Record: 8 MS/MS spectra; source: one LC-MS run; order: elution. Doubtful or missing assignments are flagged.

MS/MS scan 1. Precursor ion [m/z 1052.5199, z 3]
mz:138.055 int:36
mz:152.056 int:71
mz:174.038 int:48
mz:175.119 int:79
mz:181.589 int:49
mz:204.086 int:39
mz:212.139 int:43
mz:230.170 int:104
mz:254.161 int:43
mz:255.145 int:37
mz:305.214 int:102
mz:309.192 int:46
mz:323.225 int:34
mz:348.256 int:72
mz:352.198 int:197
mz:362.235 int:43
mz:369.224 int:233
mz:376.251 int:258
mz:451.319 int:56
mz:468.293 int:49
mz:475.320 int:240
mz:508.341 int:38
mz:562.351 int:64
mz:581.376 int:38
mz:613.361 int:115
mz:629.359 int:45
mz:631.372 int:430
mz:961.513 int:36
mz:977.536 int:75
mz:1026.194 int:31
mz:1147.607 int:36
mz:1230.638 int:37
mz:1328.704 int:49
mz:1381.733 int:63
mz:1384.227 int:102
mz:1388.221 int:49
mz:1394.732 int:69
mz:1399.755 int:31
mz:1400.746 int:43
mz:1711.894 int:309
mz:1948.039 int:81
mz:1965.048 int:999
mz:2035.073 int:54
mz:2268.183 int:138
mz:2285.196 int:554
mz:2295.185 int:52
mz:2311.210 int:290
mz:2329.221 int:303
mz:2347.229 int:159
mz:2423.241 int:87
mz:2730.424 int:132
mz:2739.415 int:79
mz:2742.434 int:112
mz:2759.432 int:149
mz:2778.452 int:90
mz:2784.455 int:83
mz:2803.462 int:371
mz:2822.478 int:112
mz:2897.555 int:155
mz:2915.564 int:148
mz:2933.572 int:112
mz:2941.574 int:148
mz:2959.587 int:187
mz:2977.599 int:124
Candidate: [+304.2071]-AVSS[+79.9663]PPTS[+79.9663]PRPGSAATISSSASNIVPPR
Confidence in the match: probable
Calculated mass: 3154.5386 Da | Bond coverage: 11 of 27 | Order taken from the database: S4-S8, P9-R10, P11-A14, T16-N23
Explained peaks: 175.119 [y1]; 254.161 [y2-H2O]; 255.145 [y2-NH3]; 305.214 [intact tag]; 348.256 [a1]; 352.198 [y3-NH3]; 369.224 [y3]; 376.251 [b1]; 468.293 [y4]; 475.320 [b2]; 562.351 [b3]; 581.376 [y5]; 631.372 [b4-H3PO4]; 1328.704 [y13]; 1381.733 [y14-H2O]; 1399.755 [y14]; 1711.894 [y18]; 1965.048 [y20]; 2329.221 [y24-H3PO4]

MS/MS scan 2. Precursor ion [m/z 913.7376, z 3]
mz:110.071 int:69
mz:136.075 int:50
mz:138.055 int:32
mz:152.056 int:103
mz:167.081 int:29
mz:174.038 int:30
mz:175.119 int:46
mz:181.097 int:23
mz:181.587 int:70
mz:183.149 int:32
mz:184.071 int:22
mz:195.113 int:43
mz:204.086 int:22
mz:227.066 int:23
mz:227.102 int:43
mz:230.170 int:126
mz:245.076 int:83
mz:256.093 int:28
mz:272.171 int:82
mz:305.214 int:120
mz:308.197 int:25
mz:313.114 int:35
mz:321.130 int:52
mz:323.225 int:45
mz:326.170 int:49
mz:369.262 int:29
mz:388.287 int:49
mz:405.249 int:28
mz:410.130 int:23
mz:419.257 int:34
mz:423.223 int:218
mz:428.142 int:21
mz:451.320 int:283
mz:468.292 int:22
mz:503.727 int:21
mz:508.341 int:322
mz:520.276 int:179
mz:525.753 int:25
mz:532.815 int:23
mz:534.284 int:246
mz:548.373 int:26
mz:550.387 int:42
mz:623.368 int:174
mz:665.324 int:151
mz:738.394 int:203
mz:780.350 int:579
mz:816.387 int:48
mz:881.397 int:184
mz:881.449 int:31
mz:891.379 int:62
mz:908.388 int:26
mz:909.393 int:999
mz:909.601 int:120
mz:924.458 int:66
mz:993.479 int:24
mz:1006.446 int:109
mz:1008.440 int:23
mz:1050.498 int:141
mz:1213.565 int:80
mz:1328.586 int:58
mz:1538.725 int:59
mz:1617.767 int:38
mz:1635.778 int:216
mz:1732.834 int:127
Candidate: [+304.2071]-NDMDEPPPLDYGS[+79.9663]GEDDGK[+304.2071]
Confidence in the match: secure
Calculated mass: 2738.1916 Da | Bond coverage: 11 of 18 | Order taken from the database: P7-S13, G14-E15
Explained peaks: 136.075 [imm(Y)]; 195.113 [int. PP]; 227.066 [int. DE-H2O]; 227.102 [int. EP]; 245.076 [int. DE]; 305.214 [intact tag]; 308.197 [int. PPL]; 326.170 [int. PLD]; 405.249 [int. PPPL]; 419.257 [b1]; 423.223 [int. PPLD]; 451.320 [y1]; 508.341 [y2]; 520.276 [int. PPPLD]; 525.753 [y8-H3PO4^2]; 534.284 [b2]; 623.368 [y3]; 665.324 [b3]; 738.394 [y4]; 780.350 [b4]; 881.397 [a5]; 891.379 [b5-H2O]; 909.393 [b5]; 924.458 [y6]; 993.479 [y7-H3PO4]; 1006.446 [b6]; 1050.498 [y8-H3PO4]; 1213.565 [y9-H3PO4]; 1328.586 [y10-H3PO4]; 1538.725 [y12-H3PO4]; 1635.778 [y13-H3PO4]; 1732.834 [y14-H3PO4]

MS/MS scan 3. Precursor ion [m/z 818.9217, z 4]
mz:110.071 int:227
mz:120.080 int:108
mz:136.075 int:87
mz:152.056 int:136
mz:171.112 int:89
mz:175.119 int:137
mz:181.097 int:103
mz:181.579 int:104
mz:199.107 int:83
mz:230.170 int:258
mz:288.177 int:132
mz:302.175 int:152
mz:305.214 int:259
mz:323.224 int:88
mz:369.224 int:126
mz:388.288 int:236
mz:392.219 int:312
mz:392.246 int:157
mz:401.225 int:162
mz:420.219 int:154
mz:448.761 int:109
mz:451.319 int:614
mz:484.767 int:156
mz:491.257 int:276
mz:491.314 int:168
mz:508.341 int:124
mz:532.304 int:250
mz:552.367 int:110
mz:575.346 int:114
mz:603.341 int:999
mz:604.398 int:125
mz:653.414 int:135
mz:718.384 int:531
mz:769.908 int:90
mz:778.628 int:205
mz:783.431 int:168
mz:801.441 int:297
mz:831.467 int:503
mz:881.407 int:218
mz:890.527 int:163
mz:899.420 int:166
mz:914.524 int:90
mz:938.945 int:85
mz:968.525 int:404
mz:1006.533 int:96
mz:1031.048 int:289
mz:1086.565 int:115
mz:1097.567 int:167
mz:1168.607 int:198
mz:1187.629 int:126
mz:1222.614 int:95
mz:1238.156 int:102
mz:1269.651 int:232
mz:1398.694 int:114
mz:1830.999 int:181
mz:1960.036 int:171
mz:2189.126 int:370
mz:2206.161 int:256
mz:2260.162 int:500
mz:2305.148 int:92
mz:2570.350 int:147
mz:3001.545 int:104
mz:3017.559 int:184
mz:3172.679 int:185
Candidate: [+304.2071]-SAS[+79.9663]APTLAETEK[+304.2071]ETAEHLNLAGTSR
Confidence in the match: secure
Calculated mass: 3271.6583 Da | Bond coverage: 16 of 24 | Order taken from the database: A2-P5, L7-E9, N19-L20, G22-S24
Explained peaks: 110.071 [imm(H)]; 171.112 [int. PT-CO]; 175.119 [y1]; 181.097 [int. PT-H2O]; 199.107 [int. PT]; 305.214 [intact tag]; 392.246 [b1]; 420.219 [y4]; 484.767 [y9^2]; 491.257 [y5]; 532.304 [b3-H3PO4]; 603.341 [b4-H3PO4]; 718.384 [y7]; 801.441 [b6-H3PO4]; 831.467 [y8]; 881.407 [b6-H2O]; 899.420 [b6]; 914.524 [b7-H3PO4]; 968.525 [y9]; 1031.048 [y16^2]; 1086.565 [y17-H2O^2]; 1097.567 [y10]; 1168.607 [y11]; 1187.629 [y19^2]; 1238.156 [y20^2]; 1269.651 [y12]; 1398.694 [y13]; 1830.999 [y14]; 1960.036 [y15]; 2305.148 [b16]

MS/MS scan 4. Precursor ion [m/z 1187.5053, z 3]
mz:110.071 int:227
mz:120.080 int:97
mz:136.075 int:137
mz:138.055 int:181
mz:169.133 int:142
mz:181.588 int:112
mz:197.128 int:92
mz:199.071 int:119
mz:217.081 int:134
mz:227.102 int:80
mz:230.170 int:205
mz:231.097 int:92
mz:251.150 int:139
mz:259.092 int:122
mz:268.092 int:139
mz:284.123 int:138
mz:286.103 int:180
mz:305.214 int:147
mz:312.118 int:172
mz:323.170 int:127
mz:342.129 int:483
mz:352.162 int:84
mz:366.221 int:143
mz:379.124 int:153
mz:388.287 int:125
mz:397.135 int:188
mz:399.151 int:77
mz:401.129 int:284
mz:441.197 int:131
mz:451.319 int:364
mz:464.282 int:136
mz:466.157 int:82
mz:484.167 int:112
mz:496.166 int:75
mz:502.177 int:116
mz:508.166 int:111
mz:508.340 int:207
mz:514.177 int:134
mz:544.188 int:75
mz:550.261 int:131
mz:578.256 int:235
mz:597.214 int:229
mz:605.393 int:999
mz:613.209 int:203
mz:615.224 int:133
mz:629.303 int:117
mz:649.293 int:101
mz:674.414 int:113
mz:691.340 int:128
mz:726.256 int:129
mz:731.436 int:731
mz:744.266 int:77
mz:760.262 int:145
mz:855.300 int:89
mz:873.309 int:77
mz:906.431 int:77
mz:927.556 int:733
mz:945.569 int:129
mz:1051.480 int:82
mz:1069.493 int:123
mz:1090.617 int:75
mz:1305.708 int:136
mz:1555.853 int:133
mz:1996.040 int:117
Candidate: [+42.0106]-AS[+79.9663]ESDTEEFYDAPEDVHLGTGYPVGS[+79.9663]PGK[+304.2071]
Confidence in the match: uncertain
Close rivals: [+42.0106]-ASES[+79.9663]DTEEFYDAPEDVHLGTGYPVGS[+79.9663]PGK[+304.2071] (uncertain); [+42.0106]-ASESDT[+79.9663]EEFYDAPEDVHLGTGYPVGS[+79.9663]PGK[+304.2071] (outside chance)
The fragments leave the site open.
Explained peaks, assuming the first: 110.071 [imm(H)]; 120.080 [imm(F)]; 136.075 [imm(Y)]; 169.133 [int. PV-CO]; 197.128 [int. PV]; 199.071 [int. ES-H2O]; 217.081 [int. ES]; 227.102 [int. PE]; 231.097 [int. TE]; 251.150 [int. HL]; 259.092 [int. EE]; 284.123 [int. DAP]; 305.214 [intact tag]; 312.118 [b3-H3PO4]; 342.129 [int. PED]; 352.162 [int. DVH]; 366.221 [y5-H3PO4^2]; 399.151 [b4-H3PO4]; 441.197 [int. PEDV]; 451.319 [y1]; 464.282 [y7-H3PO4^2]; 508.340 [y2]; 514.177 [b5-H3PO4]; 578.256 [int. PEDVH]; 605.393 [y3]; 615.224 [b6-H3PO4]; 674.414 [y4-H3PO4]; 691.340 [int. PEDVHL]; 731.436 [y5-H3PO4]; 744.266 [b7-H3PO4]; 873.309 [b8-H3PO4]; 927.556 [y7-H3PO4]; 1090.617 [y8-H3PO4]; 1305.708 [y11-H3PO4]; 1555.853 [y13-H3PO4]; 1996.040 [y17-H3PO4]

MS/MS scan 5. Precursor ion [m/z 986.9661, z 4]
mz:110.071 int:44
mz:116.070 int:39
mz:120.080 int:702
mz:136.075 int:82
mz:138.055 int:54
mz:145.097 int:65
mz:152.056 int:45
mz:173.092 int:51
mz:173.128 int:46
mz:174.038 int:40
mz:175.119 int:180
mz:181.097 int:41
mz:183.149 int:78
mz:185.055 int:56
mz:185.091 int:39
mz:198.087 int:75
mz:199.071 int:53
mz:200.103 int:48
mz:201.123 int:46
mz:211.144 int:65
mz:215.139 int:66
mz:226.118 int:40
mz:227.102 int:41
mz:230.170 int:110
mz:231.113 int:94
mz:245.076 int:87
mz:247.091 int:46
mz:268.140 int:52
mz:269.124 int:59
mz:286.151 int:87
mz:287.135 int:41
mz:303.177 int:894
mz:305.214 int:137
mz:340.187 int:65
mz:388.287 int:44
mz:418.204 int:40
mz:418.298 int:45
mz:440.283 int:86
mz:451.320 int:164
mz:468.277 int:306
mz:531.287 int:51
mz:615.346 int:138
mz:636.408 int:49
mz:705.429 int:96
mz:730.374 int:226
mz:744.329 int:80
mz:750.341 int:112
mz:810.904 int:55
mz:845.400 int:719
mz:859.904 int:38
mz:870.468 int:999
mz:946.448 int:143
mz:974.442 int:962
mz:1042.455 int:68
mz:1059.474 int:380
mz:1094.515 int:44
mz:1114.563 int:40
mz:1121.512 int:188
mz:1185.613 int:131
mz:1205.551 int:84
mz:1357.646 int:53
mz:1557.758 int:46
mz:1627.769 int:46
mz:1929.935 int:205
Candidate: [+304.2071]-YFDDEFTAQSITITPPDRY[+79.9663]DSLDPLELDQR
Confidence in the match: outside chance
Close rivals: [+304.2071]-YFDDEFTAQSITIT[+79.9663]PPDRYDSLDPLELDQR (outside chance); [+304.2071]-YFDDEFTAQS[+79.9663]ITITPPDRYDSLDPLELDQR (outside chance); [+304.2071]-YFDDEFT[+79.9663]AQSITITPPDRYDSLDPLELDQR (outside chance)
The fragments leave the site open.
Explained peaks, assuming the first: 120.080 [imm(F)]; 136.075 [imm(Y)]; 145.097 [int. TA-CO]; 173.092 [int. TA]; 173.128 [int. SI-CO]; 175.119 [y1]; 183.149 [int. PL-CO]; 200.103 [int. AQ]; 201.123 [int. SI]; 211.144 [int. PL]; 215.139 [int. IT]; 245.076 [int. DE]; 269.124 [int. AQS-H2O]; 286.151 [y2-NH3]; 287.135 [int. AQS]; 303.177 [y2]; 305.214 [intact tag]; 340.187 [int. PLE]; 418.204 [y3]; 440.283 [a1]; 468.277 [b1]; 531.287 [y4]; 615.346 [b2]; 730.374 [b3]; 845.400 [b4]; 870.468 [y7]; 946.448 [a5]; 974.442 [b5]; 1121.512 [b6]; 1185.613 [y10]

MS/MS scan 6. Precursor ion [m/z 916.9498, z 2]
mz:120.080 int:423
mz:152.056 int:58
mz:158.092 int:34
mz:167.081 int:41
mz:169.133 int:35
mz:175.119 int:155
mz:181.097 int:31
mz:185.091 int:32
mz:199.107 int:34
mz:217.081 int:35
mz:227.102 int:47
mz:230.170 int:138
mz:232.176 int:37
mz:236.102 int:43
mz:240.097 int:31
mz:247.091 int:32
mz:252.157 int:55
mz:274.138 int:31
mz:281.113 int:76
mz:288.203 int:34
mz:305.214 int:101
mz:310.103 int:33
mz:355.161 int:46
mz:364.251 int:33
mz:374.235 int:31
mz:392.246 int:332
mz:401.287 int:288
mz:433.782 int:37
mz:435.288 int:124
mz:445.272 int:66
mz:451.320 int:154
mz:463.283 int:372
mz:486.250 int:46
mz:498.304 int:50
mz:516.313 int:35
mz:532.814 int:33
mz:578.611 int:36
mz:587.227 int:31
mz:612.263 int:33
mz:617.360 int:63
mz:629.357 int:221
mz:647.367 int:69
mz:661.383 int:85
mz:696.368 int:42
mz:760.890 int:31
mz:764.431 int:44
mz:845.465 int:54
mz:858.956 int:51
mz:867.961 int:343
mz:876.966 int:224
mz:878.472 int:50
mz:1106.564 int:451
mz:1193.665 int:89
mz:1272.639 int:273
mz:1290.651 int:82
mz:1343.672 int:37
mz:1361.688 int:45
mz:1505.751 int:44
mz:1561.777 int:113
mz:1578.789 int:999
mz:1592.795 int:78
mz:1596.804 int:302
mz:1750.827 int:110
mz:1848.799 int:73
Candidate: [+304.2071]-SAPS[+79.9663]PMNFTDLLR
Confidence in the match: secure
Calculated mass: 1831.8864 Da | Bond coverage: 10 of 12 | Order taken from the database: P3-S4, P5-M6
Explained peaks: 120.080 [imm(F)]; 158.092 [y1-NH3]; 175.119 [y1]; 217.081 [int. TD]; 288.203 [y2]; 305.214 [intact tag]; 364.251 [a1]; 392.246 [b1]; 401.287 [y3]; 435.288 [a2]; 445.272 [b2-H2O]; 463.283 [b2]; 498.304 [y4-H2O]; 516.313 [y4]; 617.360 [y5]; 629.357 [b4-H3PO4]; 764.431 [y6]; 867.961 [precursor-H3PO4^2]; 878.472 [y7]; 1106.564 [y9]; 1272.639 [y11-H3PO4]; 1343.672 [y12-H3PO4]

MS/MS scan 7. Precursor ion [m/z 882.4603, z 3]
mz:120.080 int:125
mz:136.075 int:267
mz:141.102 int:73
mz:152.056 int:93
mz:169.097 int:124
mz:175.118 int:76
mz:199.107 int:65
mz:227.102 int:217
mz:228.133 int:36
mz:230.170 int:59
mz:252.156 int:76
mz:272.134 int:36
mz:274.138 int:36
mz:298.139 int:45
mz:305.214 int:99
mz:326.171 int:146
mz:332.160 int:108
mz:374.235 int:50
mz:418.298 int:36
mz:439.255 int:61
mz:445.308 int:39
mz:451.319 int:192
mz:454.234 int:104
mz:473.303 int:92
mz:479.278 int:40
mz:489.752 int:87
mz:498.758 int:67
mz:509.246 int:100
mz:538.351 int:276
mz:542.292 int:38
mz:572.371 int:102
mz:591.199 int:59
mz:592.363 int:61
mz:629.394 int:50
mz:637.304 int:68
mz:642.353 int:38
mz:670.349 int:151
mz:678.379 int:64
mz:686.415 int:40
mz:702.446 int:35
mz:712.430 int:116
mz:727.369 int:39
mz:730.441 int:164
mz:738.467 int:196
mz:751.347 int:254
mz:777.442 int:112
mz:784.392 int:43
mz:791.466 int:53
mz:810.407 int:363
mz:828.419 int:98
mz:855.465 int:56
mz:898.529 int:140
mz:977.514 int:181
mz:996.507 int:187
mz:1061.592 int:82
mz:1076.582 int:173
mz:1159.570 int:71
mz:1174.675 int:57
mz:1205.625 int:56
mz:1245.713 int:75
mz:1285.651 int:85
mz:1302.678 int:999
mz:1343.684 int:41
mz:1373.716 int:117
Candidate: [+304.2071]-S[+79.9663]VVGTPAYLAPEVLLNQGYNR
Confidence in the match: secure
Calculated mass: 2644.3587 Da | Bond coverage: 14 of 20 | Order taken from the database: S1-V3, P6-A7, G18-N20
Explained peaks: 136.075 [imm(Y)]; 141.102 [int. PA-CO]; 169.097 [int. PA]; 175.118 [y1]; 199.107 [int. TP]; 227.102 [int. PE]; 228.133 [int. LN]; 272.134 [y2-NH3]; 298.139 [int. APE]; 305.214 [intact tag]; 326.171 [int. PEV]; 332.160 [int. PAY]; 439.255 [int. PEVL]; 473.303 [b2-H3PO4]; 509.246 [y4]; 572.371 [b3-H3PO4]; 629.394 [b4-H3PO4]; 637.304 [y5]; 642.353 [a3]; 670.349 [b3]; 727.369 [b4]; 730.441 [b5-H3PO4]; 751.347 [y6]; 810.407 [b5-H2O]; 828.419 [b5]; 898.529 [b7-H3PO4]; 977.514 [y8]; 996.507 [b7]; 1061.592 [b8-H3PO4]; 1076.582 [y9]; 1159.570 [b8]; 1174.675 [b9-H3PO4]; 1205.625 [y10]; 1245.713 [b10-H3PO4]; 1285.651 [y11-NH3]; 1302.678 [y11]; 1343.684 [b10]; 1373.716 [y12]

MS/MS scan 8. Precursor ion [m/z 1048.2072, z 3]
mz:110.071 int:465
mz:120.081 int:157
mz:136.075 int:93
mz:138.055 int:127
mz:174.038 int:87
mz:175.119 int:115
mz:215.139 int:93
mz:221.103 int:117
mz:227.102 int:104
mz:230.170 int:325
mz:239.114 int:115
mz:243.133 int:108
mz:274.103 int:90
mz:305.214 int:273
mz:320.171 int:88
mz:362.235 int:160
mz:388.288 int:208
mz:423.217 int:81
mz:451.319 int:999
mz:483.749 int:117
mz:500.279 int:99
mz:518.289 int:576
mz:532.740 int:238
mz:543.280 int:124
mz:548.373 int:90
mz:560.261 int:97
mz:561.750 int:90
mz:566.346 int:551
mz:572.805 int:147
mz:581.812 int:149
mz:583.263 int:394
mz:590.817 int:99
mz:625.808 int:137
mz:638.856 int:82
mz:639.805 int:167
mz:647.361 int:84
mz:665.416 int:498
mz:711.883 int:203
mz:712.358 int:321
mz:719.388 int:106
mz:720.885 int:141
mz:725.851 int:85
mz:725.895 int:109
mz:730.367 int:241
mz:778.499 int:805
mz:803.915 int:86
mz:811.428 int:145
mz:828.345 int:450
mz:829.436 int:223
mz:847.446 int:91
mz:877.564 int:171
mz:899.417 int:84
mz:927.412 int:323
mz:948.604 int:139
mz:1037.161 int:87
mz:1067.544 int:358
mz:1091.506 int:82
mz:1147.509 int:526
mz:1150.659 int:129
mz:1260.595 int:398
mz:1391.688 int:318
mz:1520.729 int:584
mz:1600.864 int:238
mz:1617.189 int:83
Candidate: [+304.2071]-GSS[+79.9663]PDVHTLLEITEESDAVLVDK[+304.2071]
Confidence in the match: probable
Close rivals: [+304.2071]-GS[+79.9663]SPDVHTLLEITEESDAVLVDK[+304.2071] (outside chance)
The fragments leave the site open.
Calculated mass: 3141.5980 Da | Bond coverage: 15 of 22 | Order taken from the database: S2-D5, I12-E15, S16-D17
Explained peaks, assuming the first: 110.071 [imm(H)]; 215.139 [int. TL]; 221.103 [int. HT-H2O]; 239.114 [int. HT]; 243.133 [int. LE]; 274.103 [int. SDA]; 305.214 [intact tag]; 362.235 [b1]; 451.319 [y1]; 483.749 [b7-H3PO4^2]; 518.289 [b3-H3PO4]; 532.740 [b7^2]; 566.346 [y2]; 583.263 [b8^2]; 590.817 [b9-H3PO4^2]; 639.805 [b9^2]; 647.361 [b10-H3PO4^2]; 665.416 [y3]; 711.883 [b11-H3PO4^2]; 730.367 [b5-H3PO4]; 778.499 [y4]; 828.345 [b5]; 829.436 [b6-H3PO4]; 877.564 [y5]; 899.417 [a6]; 927.412 [b6]; 948.604 [y6]; 1067.544 [b8-H3PO4]; 1147.509 [b8-H2O]; 1150.659 [y8]; 1260.595 [b9-H2O]; 1391.688 [b10]; 1520.729 [b11]

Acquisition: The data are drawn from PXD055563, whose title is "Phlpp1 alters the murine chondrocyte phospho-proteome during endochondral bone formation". In terms of species, the sample is from Mus musculus. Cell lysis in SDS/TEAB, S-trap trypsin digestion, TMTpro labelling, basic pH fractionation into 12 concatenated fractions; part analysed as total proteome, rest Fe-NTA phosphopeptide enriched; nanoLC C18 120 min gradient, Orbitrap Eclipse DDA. Experimental condition: material: chondrocytes; extract: phosphopeptide enriched (Fe-NTA); fraction: 03. Digestion was done with trypsin.